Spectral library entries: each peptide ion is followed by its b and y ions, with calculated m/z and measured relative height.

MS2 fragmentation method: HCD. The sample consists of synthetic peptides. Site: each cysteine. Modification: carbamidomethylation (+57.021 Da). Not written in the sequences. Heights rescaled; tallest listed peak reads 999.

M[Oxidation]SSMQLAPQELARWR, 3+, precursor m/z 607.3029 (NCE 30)
175.119 [90] [y1]
235.075 [450] [b2]
322.107 [90] [b3]
528.291 [509] [y8++]
563.809 [779] [y9++]
581.206 [20] [b5]
620.352 [879] [y10++]
684.381 [999] [y11++]
701.421 [30] [y5]
749.901 [739] [y12++]
793.417 [999] [y13++]
836.933 [500] [y14++]

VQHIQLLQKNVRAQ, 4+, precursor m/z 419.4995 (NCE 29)
147.076 [77] [y1]
228.134 [51] [b2]
303.672 [102] [b5++]
358.214 [230] [y6++]
360.214 [51] [b6++]
365.193 [435] [b3]
374.215 [205] [y3]
422.243 [205] [y7++]
473.283 [435] [y4]
478.277 [179] [b4]
478.785 [333] [y8++]
483.288 [461] [y12+++]
525.974 [205] [y13+++]
535.327 [512] [y9++]
587.326 [999] [y5]
599.357 [307] [y10++]
606.336 [154] [b5]
655.899 [538] [y11++]
715.421 [615] [y6]
719.420 [179] [b6]
724.428 [51] [y12++]
832.504 [51] [b7]
843.480 [307] [y7]
956.564 [51] [y8]

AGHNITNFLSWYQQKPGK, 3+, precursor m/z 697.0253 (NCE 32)
129.066 [105] [b2]
147.113 [558] [y1]
204.134 [189] [y2]
266.125 [147] [b3]
301.187 [999] [y3]
343.203 [53] [y6++]
380.168 [179] [b4]
424.735 [126] [y7++]
428.209 [179] [b8++]
429.282 [368] [y4]
493.252 [294] [b5]
528.267 [126] [b10++]
557.341 [179] [y5]
561.291 [84] [y9++]
594.299 [168] [b6]
685.399 [315] [y6]
708.342 [536] [b7]
748.388 [63] [y12++]
766.868 [74] [b13++]
848.462 [662] [y7]
855.411 [715] [b8]
968.495 [231] [b9]
1034.542 [263] [y8]
1055.527 [189] [b10]
1121.574 [610] [y9]

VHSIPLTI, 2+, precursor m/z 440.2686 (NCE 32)
132.102 [999] [y1]
233.150 [919] [y2]
237.135 [889] [b2]
267.655 [100] [b5++]
324.167 [709] [b3]
374.721 [40] [b7++]
437.251 [889] [b4]
443.286 [30] [y4]
534.303 [270] [b5]
647.388 [370] [b6]
748.435 [20] [b7]

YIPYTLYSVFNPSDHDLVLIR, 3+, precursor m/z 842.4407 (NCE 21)
277.155 [333] [b2]
582.822 [33] [y10++]
638.318 [33] [b5]
713.378 [67] [y12++]
751.403 [732] [b6]
762.912 [33] [y13++]
806.428 [166] [y14++]
887.960 [166] [y15++]
944.502 [100] [y16++]
995.026 [166] [y17++]
1076.557 [67] [y18++]
1125.084 [999] [y19++]

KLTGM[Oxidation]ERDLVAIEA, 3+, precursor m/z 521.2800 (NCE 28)
219.098 [70] [y2]
242.186 [40] [b2]
474.234 [30] [b8++]
530.776 [50] [b9++]
580.311 [150] [b10++]
615.829 [999] [b11++]
672.371 [500] [b12++]
736.893 [220] [b13++]
1230.651 [30] [b11]